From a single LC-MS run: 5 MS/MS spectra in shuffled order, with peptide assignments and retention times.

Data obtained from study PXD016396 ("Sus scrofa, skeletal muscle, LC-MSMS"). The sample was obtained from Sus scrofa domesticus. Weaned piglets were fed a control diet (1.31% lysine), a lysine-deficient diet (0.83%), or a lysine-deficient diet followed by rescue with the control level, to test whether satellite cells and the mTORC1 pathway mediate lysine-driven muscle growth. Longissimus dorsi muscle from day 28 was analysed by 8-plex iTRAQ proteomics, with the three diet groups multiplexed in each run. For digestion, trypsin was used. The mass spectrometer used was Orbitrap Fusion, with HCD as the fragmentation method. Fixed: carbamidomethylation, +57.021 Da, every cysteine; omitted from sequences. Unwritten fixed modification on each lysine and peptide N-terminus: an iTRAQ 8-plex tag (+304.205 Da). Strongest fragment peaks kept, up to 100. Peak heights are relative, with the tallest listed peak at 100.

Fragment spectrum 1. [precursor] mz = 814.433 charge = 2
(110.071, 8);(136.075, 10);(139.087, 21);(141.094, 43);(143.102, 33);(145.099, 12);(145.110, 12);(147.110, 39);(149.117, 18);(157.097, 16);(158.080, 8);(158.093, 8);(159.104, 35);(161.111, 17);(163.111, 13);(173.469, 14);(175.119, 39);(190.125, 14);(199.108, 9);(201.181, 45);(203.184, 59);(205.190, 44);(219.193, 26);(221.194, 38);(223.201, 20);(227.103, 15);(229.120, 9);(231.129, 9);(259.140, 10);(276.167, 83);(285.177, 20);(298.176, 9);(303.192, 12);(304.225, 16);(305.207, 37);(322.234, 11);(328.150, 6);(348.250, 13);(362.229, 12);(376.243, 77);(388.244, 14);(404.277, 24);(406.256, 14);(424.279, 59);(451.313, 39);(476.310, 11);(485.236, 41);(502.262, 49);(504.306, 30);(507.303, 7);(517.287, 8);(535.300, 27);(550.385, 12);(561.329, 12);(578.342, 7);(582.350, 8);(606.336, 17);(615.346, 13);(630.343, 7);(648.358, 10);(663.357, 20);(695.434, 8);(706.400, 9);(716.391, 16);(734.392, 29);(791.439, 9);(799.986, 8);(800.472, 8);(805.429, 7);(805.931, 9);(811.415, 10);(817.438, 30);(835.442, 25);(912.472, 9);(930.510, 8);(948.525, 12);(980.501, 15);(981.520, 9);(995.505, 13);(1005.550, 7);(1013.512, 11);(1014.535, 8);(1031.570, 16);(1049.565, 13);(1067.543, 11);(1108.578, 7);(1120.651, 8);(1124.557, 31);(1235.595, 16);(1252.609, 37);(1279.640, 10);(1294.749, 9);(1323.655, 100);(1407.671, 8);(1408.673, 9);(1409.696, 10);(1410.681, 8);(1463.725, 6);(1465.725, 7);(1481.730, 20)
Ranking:
1. AQGSYTTLPETR (prob. 0.99)
Fragment ions: imm. Y = 136.075 | y1-NH3 = 158.093 | y1 = 175.119 | y2-NH3 = 259.140 | y2 = 276.167 | int PET = 328.150 | a1 = 348.250 | b1 = 376.243 | a2 = 476.310 | y4-NH3 = 485.236 | y4 = 502.262 | b2 = 504.306 | b3 = 561.329 | y5 = 615.346 | b4-H2O = 630.343 | b4 = 648.358 | y6 = 716.391 | precursor-H2O++ = 805.429 | precursor-NH3++ = 805.931 | b5 = 811.415 | y7 = 817.438 | b6 = 912.472 | y8 = 980.501 | b7-H2O = 995.505 | b7 = 1013.512 | y9 = 1067.543 | b8-H2O = 1108.578 | y10 = 1124.557 | y11-NH3 = 1235.595 | y11 = 1252.609
Elution time: 33.5 minutes

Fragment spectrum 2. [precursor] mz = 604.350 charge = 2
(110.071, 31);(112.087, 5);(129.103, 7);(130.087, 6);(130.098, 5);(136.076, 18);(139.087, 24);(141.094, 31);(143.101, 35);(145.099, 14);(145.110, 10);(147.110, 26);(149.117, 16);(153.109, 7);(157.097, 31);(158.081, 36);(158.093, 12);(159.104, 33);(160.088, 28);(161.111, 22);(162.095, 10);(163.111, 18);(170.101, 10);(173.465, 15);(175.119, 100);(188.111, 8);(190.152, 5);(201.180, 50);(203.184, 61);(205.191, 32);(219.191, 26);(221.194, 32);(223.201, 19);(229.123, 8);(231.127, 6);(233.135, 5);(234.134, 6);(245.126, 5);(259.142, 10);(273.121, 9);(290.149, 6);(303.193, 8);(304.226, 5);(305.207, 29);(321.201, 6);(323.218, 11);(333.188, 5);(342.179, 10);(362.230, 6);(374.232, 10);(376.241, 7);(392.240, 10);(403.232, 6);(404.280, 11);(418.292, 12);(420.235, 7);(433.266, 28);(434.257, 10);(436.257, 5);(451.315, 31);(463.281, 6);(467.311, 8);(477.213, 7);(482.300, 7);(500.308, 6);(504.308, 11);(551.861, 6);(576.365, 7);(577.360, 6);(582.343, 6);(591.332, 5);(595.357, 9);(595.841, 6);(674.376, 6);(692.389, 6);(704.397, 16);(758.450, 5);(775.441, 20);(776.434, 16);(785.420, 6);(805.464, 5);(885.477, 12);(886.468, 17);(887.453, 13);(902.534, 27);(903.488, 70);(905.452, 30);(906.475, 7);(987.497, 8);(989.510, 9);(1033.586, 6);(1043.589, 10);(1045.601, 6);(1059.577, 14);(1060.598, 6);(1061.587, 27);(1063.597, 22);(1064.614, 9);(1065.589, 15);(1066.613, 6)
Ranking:
1. QASTLIDR (prob. 0.99)
Fragment ions: imm. R-NH3 = 112.087 | y1-NH3 = 158.093 | y1 = 175.119 | y2-NH3 = 273.121 | y2 = 290.149 | y3 = 403.232 | b1 = 433.266 | b2 = 504.308 | b3 = 591.332 | precursor-H2O++ = 595.357 | precursor-NH3++ = 595.841 | b4-H2O = 674.376 | b4 = 692.389 | y6 = 704.397 | y7 = 775.441 | b5 = 805.464 | b7 = 1033.586
Elution time: 30.4 minutes

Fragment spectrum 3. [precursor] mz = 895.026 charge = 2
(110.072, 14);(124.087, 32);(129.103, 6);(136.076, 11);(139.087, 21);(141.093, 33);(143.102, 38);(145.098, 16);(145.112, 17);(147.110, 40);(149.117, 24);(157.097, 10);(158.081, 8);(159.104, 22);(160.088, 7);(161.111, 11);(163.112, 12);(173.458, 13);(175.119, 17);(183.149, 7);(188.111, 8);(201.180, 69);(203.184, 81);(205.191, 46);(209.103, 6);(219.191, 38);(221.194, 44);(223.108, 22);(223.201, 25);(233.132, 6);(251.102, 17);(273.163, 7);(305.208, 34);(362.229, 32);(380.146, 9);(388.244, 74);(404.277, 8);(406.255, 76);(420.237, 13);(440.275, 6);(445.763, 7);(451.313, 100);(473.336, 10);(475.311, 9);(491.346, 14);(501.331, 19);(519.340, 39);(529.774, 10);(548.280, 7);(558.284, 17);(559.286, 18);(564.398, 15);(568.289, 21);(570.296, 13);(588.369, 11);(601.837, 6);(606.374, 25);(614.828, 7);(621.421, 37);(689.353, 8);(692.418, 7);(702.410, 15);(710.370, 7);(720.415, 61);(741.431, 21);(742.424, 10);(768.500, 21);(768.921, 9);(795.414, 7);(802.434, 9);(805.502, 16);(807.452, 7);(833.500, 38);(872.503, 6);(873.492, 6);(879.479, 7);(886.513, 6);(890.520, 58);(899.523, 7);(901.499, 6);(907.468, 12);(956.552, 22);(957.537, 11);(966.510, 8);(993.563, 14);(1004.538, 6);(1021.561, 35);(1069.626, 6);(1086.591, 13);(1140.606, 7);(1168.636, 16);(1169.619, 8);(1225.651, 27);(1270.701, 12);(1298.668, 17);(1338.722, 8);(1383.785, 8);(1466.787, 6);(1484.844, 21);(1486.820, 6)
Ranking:
1. TISNLGMFGIK (prob. 0.99)
Fragment ions: cleaved tag = 305.208 | b1 = 406.255 | y1 = 451.313 | a2 = 491.346 | b2-H2O = 501.331 | b2 = 519.340 | y2 = 564.398 | b3-H2O = 588.369 | b3 = 606.374 | y3 = 621.421 | a4 = 692.418 | b4-H2O = 702.410 | b4 = 720.415 | y4 = 768.500 | a5 = 805.502 | b5 = 833.500 | b6-H2O = 872.503 | b6-NH3 = 873.492 | precursor-NH3++ = 886.513 | b6 = 890.520 | y5 = 899.523 | y6 = 956.552 | a7 = 993.563 | b7-NH3 = 1004.538 | b7 = 1021.561 | y7 = 1069.626 | b8 = 1168.636 | b9 = 1225.651 | y9 = 1270.701 | b10 = 1338.722 | y10 = 1383.785
Elution time: 59.9 minutes

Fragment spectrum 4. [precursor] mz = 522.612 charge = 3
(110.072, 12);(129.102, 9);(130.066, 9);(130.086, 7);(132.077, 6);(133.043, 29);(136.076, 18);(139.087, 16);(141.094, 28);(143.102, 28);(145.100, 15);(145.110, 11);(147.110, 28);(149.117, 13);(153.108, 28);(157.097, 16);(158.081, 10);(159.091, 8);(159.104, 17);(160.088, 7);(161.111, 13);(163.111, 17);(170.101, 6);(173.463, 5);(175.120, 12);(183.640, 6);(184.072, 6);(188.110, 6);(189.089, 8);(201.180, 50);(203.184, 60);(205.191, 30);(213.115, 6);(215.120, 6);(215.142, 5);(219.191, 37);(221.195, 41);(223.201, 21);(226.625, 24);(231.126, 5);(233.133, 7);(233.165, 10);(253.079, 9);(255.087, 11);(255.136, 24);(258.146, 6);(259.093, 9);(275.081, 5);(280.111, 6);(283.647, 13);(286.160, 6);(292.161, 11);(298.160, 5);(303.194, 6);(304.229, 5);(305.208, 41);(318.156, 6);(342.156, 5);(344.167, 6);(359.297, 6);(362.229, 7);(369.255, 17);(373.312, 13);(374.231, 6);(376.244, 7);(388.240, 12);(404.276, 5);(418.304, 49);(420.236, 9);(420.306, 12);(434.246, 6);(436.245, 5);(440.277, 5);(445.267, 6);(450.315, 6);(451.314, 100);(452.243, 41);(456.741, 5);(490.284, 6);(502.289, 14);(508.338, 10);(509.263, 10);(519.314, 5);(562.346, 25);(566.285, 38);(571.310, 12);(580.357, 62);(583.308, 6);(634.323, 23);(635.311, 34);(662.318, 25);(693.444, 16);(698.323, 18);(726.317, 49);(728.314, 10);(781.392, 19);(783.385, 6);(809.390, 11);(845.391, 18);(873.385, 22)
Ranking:
1. M[+15.9949]GGCFLEK (prob. 0.99)
Fragment ions: imm. C(cam) = 133.043 | int GGC = 275.081 | cleaved tag = 305.208 | b2-CH4SO = 445.267 | y1 = 451.314 | b1 = 452.243 | b3-CH4SO = 502.289 | b2 = 509.263 | y2-H2O = 562.346 | b3 = 566.285 | y2 = 580.357 | b4-CH4SO = 662.318 | y3 = 693.444 | a4 = 698.323 | b4 = 726.317 | b5-CH4SO = 809.390 | a5 = 845.391 | b5 = 873.385
Elution time: 37.0 minutes

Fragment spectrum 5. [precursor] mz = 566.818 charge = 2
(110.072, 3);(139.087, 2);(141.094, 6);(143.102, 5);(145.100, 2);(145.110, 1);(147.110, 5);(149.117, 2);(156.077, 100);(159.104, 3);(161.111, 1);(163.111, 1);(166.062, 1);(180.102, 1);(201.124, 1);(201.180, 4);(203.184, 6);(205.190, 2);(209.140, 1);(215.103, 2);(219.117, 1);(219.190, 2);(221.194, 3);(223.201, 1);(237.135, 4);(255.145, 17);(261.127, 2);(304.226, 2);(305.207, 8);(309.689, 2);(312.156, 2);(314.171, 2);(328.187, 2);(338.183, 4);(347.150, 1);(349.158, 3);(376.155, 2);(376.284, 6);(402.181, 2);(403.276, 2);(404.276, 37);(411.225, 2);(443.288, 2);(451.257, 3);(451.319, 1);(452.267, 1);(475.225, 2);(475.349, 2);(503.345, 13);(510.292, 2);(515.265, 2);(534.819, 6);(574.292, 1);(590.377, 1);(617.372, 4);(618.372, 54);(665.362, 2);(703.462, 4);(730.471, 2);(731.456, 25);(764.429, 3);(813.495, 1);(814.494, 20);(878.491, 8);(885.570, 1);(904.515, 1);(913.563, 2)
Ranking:
1. VVDLM[+15.9949]VH (prob. 0.99)
Fragment ions: imm. H = 110.072 | y1 = 156.077 | int VD = 215.103 | y2-H2O = 237.135 | y2 = 255.145 | int LM[+15.9949] = 261.127 | int VDL = 328.187 | y3-CH4SO = 338.183 | a1 = 376.284 | y3 = 402.181 | b1 = 404.276 | a2 = 475.349 | b2 = 503.345 | y4 = 515.265 | precursor-CH4SO++ = 534.819 | a3 = 590.377 | b3 = 618.372 | y6-CH4SO = 665.362 | a4 = 703.462 | b4 = 731.456 | b5-CH4SO = 814.494 | b5 = 878.491 | b6-CH4SO = 913.563
Elution time: 42.5 minutes